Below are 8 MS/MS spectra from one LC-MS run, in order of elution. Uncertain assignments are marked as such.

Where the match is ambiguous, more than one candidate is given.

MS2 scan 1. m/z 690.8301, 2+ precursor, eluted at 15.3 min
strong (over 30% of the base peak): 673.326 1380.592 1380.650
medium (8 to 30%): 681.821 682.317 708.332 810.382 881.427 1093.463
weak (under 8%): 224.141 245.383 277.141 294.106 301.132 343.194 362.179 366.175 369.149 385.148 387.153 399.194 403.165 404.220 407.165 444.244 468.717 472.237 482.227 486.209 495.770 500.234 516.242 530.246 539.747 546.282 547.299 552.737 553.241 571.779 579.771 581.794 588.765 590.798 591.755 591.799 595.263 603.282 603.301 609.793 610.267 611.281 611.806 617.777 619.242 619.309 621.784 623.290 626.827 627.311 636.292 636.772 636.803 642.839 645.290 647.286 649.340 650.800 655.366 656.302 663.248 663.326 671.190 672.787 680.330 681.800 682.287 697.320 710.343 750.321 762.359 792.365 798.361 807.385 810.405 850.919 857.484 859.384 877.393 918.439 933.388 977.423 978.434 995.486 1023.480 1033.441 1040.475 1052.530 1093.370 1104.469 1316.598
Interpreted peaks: 404.220: y4; 673.326: y7 +PGD; 810.382: y8 +H; 881.427: y9 +A; 590.798: y12++ +EGL; 387.153: b4; 500.234: b5 +L; 708.332: b7 +AH; 977.423: b10 +PGD; 539.747: b11++ +T; 656.302: y7-NH3; 792.365: y8-H2O; 581.794: y12-H2O++; 482.227: b5-H2O; 472.237: a5; 681.821: prec-H2O++; 682.317: prec-NH3++; 1380.650: prec; 407.165: internal HPGD
Suggested sequence: EAEGLAHPGDTGAR (almost certain)
Chemical formula: C56H89N19O22
Calculated mass: 1379.6430 Da
Intensity explained: 51%

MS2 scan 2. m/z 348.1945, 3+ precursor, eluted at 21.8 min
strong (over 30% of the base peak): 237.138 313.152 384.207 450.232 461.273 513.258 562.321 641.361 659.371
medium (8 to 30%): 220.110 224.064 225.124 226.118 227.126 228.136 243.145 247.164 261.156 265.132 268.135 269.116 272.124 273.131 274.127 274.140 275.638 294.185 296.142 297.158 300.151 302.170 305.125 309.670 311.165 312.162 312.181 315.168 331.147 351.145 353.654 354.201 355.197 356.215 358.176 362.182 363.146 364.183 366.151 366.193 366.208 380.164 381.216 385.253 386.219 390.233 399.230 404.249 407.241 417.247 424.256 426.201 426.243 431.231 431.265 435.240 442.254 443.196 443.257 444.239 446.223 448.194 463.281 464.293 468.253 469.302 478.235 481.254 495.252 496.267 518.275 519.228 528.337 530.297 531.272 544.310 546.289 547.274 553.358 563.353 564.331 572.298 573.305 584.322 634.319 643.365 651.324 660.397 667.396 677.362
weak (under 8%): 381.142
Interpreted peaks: 261.156: y2 +NK; 461.273: y4 +LS; 562.321: y5 +T; 659.371: y6 +P; 384.207: b3 +FVH; 481.254: b4 +P; 243.145: y2-H2O; 443.257: y4-H2O; 444.239: y4-NH3; 544.310: y5-H2O; 641.361: y6-H2O; 366.193: b3-H2O; 356.215: a3; 297.158: internal LSN-H2O; 302.170: internal TLS; 315.168: internal LSN; 435.240: internal VHPT
Suggested sequence: FVHPTLSNK (highly likely)
Chemical formula: C48H75N13O13
Calculated mass: 1041.5607 Da
Intensity explained: 30%

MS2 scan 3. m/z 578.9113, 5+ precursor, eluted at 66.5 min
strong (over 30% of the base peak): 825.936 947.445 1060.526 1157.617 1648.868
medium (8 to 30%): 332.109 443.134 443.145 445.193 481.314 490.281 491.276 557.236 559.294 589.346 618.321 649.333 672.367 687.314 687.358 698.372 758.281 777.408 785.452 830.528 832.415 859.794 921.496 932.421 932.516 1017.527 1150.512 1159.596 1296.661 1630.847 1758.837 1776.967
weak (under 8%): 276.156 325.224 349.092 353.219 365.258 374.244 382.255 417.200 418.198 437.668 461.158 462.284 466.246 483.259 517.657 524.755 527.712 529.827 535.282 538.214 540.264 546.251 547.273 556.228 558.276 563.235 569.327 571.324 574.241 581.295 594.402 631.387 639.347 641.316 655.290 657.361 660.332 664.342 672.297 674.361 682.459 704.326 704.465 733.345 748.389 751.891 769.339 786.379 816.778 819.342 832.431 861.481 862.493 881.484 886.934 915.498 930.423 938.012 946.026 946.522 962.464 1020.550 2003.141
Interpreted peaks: 276.156: y2 +EK; 618.321: y5 +RGE; 733.345: y6 +D; 832.415: y7 +V; 947.445: y8 +D; 1060.526: y9 +I; 1159.596: y10 +V; 1296.661: y11 +H; 698.372: y12++ +V; 1648.868: y15 +PGV; 1776.967: y16 +K; 2003.141: y18 +IL; 445.193: y4-NH3; 930.423: y8-NH3; 1630.847: y15-H2O; 758.281: b7-NH3; 332.109: internal TDD; 353.219: internal PGVV; 490.281: internal PGVVH; 589.346: internal PGVVHV
Suggested sequence: SQVETDDLILKPGVVHVIDVDRGEEK (highly likely)
Chemical formula: C125H208N34O44
Calculated mass: 2889.5084 Da
Intensity explained: 41%

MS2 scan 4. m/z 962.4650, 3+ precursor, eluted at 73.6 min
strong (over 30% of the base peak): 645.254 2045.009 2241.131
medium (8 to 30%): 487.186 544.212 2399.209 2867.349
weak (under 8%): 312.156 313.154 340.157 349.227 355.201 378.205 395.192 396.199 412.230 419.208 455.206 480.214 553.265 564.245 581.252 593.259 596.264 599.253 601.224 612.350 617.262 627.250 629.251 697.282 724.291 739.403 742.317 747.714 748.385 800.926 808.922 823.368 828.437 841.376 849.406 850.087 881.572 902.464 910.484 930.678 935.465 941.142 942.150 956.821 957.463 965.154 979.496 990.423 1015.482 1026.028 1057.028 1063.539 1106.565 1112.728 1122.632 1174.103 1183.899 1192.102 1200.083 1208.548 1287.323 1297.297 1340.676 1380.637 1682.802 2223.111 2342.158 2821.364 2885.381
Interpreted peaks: 412.230: y3 +QHK; 612.350: y5 +SL; 1340.676: y11; 808.922: y13++ +LY; 2045.009: y17; 2241.131: y19 +PV; 2342.158: y20 +T; 2399.209: y21 +G; 1200.083: y21++; 487.186: b4; 544.212: b5 +G; 645.254: b6 +T; 742.317: b7 +P; 841.376: b8 +V; 1682.802: b15; 1063.539: y18-H2O++; 2223.111: y19-H2O; 627.250: b6-H2O; 724.291: b7-H2O; 823.368: b8-H2O; 312.156: a3; 617.262: a6; 2885.381: prec; 378.205: internal TLY
Suggested sequence: [Gln->pyro-Glu]-QDIM[Oxidation]GTPVPETTLYHTFQQSSLQHK (highly likely)
Chemical formula: C127H193N33O42S
Calculated mass: 2884.3702 Da
Intensity explained: 70%

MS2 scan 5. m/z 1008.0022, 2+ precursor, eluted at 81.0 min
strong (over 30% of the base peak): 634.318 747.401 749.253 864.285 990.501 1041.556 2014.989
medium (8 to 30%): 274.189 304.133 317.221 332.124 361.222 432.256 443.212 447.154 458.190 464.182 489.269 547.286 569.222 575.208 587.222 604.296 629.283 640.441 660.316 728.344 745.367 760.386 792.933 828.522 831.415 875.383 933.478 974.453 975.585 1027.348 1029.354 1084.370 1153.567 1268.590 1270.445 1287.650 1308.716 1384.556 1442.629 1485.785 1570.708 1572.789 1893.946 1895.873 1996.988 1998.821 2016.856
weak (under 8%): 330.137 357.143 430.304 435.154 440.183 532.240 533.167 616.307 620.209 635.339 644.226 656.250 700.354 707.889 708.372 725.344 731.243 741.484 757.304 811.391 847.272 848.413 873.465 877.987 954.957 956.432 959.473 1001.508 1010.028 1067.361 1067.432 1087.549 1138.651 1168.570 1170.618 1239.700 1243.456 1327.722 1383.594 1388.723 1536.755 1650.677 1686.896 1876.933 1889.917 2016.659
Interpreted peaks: 489.269: y5; 604.296: y6 +D; 760.386: y8 +GV; 831.415: y9 +A; 1041.556: y11 +PL; 1287.650: y13 +M[Oxidation]V; 1572.789: y16 +GEV; 443.212: b4; 629.283: b6 +GE; 728.344: b7 +V; 875.383: b8 +M[Oxidation]; 974.453: b9 +V; 635.339: y13-H2O++; 956.432: b9-H2O; 700.354: a7; 2014.989: prec
Suggested sequence: DDVIGEVM[Oxidation]VPLAGVDPSTGK (highly likely)
Chemical formula: C86H143N21O32S
Calculated mass: 2013.9929 Da
Intensity explained: 22%

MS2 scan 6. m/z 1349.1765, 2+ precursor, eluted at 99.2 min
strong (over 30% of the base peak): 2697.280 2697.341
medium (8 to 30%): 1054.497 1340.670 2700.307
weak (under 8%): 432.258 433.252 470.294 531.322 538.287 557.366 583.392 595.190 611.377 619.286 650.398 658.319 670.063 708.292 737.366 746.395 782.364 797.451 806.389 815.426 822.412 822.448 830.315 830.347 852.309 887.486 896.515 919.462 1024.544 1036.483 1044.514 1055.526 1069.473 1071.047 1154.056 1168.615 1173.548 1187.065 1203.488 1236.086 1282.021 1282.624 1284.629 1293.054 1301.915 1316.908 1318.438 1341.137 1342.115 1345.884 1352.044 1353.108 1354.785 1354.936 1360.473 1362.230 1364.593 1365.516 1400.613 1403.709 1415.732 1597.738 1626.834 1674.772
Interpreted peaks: 432.258: y4; 531.322: y5 +V; 1054.497: y9; 1282.624: y11 +DI; 1236.086: y22++; 611.377: b6; 797.451: b8 +GE; 896.515: b9 +V; 1415.732: b13; 1036.483: y9-H2O; 650.398: b7-H2O; 1626.834: b15-NH3; 1340.670: prec-NH3++; 2697.341: prec
Suggested sequence: ILVEGVGEVQEYVDIC[Propionamide]DYAVGLSR (highly likely)
Chemical formula: C119H189N29O40S
Calculated mass: 2696.3367 Da
Intensity explained: 46%

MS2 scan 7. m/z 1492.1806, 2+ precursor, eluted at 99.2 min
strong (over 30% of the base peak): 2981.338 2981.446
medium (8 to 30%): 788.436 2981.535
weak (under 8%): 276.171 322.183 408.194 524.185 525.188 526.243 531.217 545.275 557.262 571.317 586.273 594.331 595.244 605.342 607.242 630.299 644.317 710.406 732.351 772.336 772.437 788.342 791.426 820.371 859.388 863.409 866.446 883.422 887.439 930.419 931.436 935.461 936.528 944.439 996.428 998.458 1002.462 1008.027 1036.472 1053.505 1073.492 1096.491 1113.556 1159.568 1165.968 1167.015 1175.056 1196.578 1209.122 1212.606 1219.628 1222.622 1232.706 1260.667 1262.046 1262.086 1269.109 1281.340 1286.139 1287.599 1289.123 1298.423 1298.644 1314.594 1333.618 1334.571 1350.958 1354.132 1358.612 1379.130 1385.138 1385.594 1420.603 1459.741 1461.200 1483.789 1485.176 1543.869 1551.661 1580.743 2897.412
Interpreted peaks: 788.436: y7; 644.317: b5; 859.388: b8 +SGA; 930.419: b9 +A
Suggested sequence: VEQLC[Propionamide]SGAAYC[Propionamide]QFMDM[Oxidation]LFPGC[Propionamide]ISLK (less likely) or VEQLC[Propionamide]SGAAYC[Propionamide]QFM[Oxidation]DMLFPGC[Propionamide]ISLK (less likely)
Positional isomers that this scan does not fully resolve.

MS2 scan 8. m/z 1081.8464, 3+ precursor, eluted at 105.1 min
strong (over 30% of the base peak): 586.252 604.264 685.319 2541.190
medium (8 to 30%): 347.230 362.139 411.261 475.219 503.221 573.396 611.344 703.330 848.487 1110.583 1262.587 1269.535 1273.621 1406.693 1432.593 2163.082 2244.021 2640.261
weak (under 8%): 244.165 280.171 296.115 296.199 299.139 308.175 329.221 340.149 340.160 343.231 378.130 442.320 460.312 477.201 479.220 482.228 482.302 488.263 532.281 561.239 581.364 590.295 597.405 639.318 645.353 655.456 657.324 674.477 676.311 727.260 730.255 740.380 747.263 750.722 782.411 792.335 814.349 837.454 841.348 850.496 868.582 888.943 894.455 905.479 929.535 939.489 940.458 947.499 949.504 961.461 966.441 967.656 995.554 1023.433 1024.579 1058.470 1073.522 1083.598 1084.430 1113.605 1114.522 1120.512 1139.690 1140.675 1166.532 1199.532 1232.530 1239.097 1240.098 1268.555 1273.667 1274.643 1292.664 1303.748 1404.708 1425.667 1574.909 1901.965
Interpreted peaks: 347.230: y3 +SIK; 460.312: y4 +I; 573.396: y5 +L; 848.487: y7 +C[Propionamide]T; 995.554: y8 +F; 1110.583: y9 +D; 1273.667: y10 +Y; 1404.708: y11 +M; 2244.021: y18; 2541.190: y21 +PTV; 2640.261: y22 +V; 340.149: b3 +[Gln->pyro-Glu]-QID; 503.221: b4 +Y; 604.264: b5 +T; 703.330: b6 +V; 329.221: y3-H2O; 1262.587: y21-NH3++; 586.252: b5-H2O; 685.319: b6-H2O; 1425.667: b13-NH3; 475.219: a4; 411.261: internal PTVI; 611.344: internal PTVIAE
Suggested sequence: [Gln->pyro-Glu]-QIDYTVPTVIAEEM[Oxidation]SYMYDFC[Propionamide]TLISIK (more likely than not) or [Gln->pyro-Glu]-QIDYTVPTVIAEEMSYM[Oxidation]YDFC[Propionamide]TLISIK (less likely)
Positional isomers that this scan does not fully resolve.

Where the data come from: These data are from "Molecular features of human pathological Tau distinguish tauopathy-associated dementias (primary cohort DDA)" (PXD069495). Derived from Homo sapiens. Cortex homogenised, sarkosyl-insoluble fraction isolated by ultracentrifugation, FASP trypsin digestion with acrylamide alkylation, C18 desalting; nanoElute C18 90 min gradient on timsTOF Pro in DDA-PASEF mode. Conditions of this sample: material: cerebral cortex; clinical group: chronic traumatic encephalopathy; extract: sarkosyl-insoluble fraction. Protein cleavage by trypsin. These spectra were measured on timsTOF Pro.